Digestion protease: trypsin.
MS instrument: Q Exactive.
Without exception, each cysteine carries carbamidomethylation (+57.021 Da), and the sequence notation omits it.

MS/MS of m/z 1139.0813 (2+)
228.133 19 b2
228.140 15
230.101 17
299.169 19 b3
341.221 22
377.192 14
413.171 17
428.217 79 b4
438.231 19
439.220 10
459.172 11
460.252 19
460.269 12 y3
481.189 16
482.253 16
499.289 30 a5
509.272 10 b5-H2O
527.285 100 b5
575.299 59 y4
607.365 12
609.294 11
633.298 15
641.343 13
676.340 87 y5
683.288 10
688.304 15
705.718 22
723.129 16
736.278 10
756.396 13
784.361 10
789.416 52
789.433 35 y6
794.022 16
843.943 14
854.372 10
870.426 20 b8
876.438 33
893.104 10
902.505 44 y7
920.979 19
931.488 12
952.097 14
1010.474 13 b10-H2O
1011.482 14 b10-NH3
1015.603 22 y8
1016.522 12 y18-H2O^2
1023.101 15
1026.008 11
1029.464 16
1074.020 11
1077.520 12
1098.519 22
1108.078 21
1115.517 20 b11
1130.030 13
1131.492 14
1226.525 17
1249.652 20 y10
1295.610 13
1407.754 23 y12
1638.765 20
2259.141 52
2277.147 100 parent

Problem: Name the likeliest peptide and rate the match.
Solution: {"NLAEVLDDSASM(+15.99)LLLTDVWR": "high"}

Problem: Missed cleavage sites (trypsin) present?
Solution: Zero missed sites.